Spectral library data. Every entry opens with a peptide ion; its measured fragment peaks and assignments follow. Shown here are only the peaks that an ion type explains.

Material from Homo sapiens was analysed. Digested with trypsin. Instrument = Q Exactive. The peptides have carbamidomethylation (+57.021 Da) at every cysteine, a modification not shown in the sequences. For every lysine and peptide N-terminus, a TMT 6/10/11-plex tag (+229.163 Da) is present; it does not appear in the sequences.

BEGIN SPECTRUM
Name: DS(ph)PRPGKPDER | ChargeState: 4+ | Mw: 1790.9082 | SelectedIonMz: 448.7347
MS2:
112.0869/0.18 (Imm-R-17)
158.0921/0.07 (y1-17)
175.1189/0.53 (y1)
230.1700/0.49 (intact tag)
286.1508/0.07 (y2-18)
287.1345/0.07 (y2-17)
304.1613/1.00 (y2)
334.1895/0.05 (b4-98^2+)
345.1969/0.38 (b1)
414.2182/0.85 (b2-98)
427.5805/0.10 (y9^3+)
484.2003/0.07 (a2)
499.2176/0.08 (y4-17)
512.1935/0.04 (b2)
512.3393/0.11 (int(PGK))
514.2902/0.25 (y7^2+)
516.2428/0.06 (y4)
627.3658/0.05 (int(GKPD))
724.4182/0.25 (int(PGKPD))
END SPECTRUM
How sure: almost certain

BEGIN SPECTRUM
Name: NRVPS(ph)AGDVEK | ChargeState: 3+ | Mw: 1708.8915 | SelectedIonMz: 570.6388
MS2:
112.0866/0.07 (Imm-R-17)
230.1696/1.00 (intact tag)
250.6601/0.56 (b2^2+)
344.2126/0.13 (b1)
348.7196/0.07 (b4^2+)
376.2746/0.83 (y1)
383.2308/0.24 (b5-98^2+)
483.2864/0.63 (b2-17)
487.3056/0.14 (y2-18)
500.3132/0.16 (b2)
504.7736/0.43 (b8-98^2+)
505.3165/0.51 (y2)
537.9778/0.20 (precursor-98^3+)
582.3546/0.60 (b3-17)
604.3854/0.45 (y3)
776.4323/0.17 (y5)
916.4907/0.07 (y7-98)
1008.5398/0.25 (b8-98)
1013.5408/0.13 (y8-98)
END SPECTRUM
How sure: almost certain

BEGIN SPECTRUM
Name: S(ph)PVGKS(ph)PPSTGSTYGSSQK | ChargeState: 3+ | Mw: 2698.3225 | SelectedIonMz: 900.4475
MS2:
136.0753/0.04 (Imm-Y)
230.1697/1.00 (intact tag)
369.1732/0.07 (a1)
376.2745/0.25 (y1)
397.1676/0.31 (b1)
504.3340/0.07 (y2)
538.7986/0.15 (b6-98^2+)
565.2939/0.04 (a3)
591.3662/0.08 (y3)
650.3056/0.03 (b4)
678.3984/0.10 (y4)
735.4163/0.23 (y5)
763.3862/0.06 (y13^2+)
898.4807/0.14 (y6)
999.5317/0.08 (y7)
1005.0409/0.06 (y16-98^2+)
1086.5538/0.05 (y8)
1103.0977/0.06 (y18-98^2+)
1143.5858/0.10 (y9)
1173.6316/0.04 (b7-98)
1331.6680/0.05 (y11)
1332.6681/0.05 (y11 iso1)
1428.7100/0.08 (y12)
1525.7654/0.08 (y13)
END SPECTRUM
How sure: almost certain

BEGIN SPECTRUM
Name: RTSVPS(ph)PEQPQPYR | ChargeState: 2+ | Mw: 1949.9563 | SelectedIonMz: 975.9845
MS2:
158.0915/0.16 (y1-17)
175.1186/0.81 (y1)
230.1698/1.00 (intact tag)
321.1555/0.19 (y2-17)
355.1610/0.14 (int(PEQ))
386.2708/0.28 (b1)
418.2079/0.51 (y3-17)
435.2328/0.28 (y3)
556.3381/0.26 (b3-18)
557.3235/0.43 (b3-17)
574.3518/0.40 (b3)
645.4214/0.72 (a4)
656.3934/0.53 (b4-17)
660.3453/0.41 (y5)
673.4185/0.49 (b4)
771.3760/0.17 (y6-17)
839.4927/0.51 (b6-98)
1014.5009/0.59 (y8)
1180.5685/0.35 (y10-98)
END SPECTRUM
How sure: almost certain